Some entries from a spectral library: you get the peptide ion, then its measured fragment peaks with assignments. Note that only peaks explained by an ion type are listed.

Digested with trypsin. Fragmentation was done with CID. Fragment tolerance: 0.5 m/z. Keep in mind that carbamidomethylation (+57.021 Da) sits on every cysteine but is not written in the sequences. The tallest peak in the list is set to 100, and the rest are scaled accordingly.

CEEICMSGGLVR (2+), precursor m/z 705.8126
290.01 = 14 "b2"
387.30 = 12 "y3"
419.20 = 42 "b3"
501.25 = 33 "y5"
504.19 = 18 "a4"
532.07 = 21 "b4"
588.44 = 44 "y6"
589.63 = 14 "y6+i"
664.22 = 28 "a5"
696.58 = 94 "parent-H2O^2"
719.29 = 27 "y7"
823.25 = 25 "b6"
879.42 = 100 "y8"
880.47 = 41 "y8+i"
992.39 = 41 "y9"
1121.48 = 23 "y10"
1122.56 = 12 "y10+i"
1236.41 = 14 "b11"
ID confidence: confident, 99%

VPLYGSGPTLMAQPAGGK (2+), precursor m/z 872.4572
429.19 = 55 "y5"
473.24 = 19 "b4"
759.30 = 35 "y8"
823.11 = 100 "y17^2"
863.35 = 69 "parent-H2O^2"
1070.50 = 53 "y11"
1071.48 = 22 "y11+i"
1127.53 = 58 "y12"
1187.49 = 35 "b12"
1214.55 = 30 "y13"
1271.64 = 90 "y14"
1315.55 = 38 "b13"
1547.78 = 28 "y16"
ID confidence: confident, 99%